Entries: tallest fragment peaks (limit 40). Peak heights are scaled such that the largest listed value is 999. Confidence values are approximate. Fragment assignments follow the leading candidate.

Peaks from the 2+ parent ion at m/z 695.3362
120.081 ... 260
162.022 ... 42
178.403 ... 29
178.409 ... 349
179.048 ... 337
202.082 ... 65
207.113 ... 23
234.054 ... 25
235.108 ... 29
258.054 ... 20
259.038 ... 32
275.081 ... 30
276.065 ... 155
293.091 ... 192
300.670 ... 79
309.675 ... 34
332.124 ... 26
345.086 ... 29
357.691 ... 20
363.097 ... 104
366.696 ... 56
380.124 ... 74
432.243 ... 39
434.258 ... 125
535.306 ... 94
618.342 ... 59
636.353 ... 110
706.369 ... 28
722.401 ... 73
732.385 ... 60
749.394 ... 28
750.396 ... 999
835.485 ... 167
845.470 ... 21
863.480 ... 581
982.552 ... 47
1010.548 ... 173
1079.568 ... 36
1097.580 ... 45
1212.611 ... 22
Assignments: 179.048 (y1 +C(+57.02)), 293.091 (y2 +N), 380.124 (y3 +S), 434.258 (b1 +(+304.21)-E), 535.306 (b2 +T), 636.353 (b3 +T), 750.396 (b4 +N), 863.480 (b5 +I), 1010.548 (b6 +F), 1097.580 (b7 +S), 275.081 (y2-H2O), 276.065 (y2-NH3), 363.097 (y3-NH3), 618.342 (b3-H2O), 732.385 (b4-H2O), 845.470 (b5-H2O), 1079.568 (b7-H2O), 722.401 (a4), 835.485 (a5), 982.552 (a6), 202.082 (internal SN), 207.113 (internal FS-CO), 235.108 (internal FS), 120.081 (F immonium)
Interpretation: (+304.21)-ETTNIFSNC(+57.02) (almost certain)
Elemental formula: C52[13C]7H93N13[15N]2O21S
Theoretical neutral mass: 1388.6567 Da
Mass error: +0.8 ppm
Share of listed intensity explained: 82%
Backbone bonds with an ion: 8 of 8
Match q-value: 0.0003
Taxon: Homo sapiens
Measured neutral mass: 1388.658 Da
Peptide ends: one end was not made by the enzyme

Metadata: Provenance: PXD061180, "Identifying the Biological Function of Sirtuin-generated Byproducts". Sample: Homo sapiens. Conditions of this sample: strain: HCT116; material: cell lysate; extract: soluble fraction after 48-58 °C heat gradient; multiplexed treatments: water control, O-acetyl-ADP-ribose, ADP-ribose, nicotinamide, NAD, AMP (1 mM each). Digestion: trypsin. Instrument: Orbitrap Fusion Lumos; fragmentation: HCD.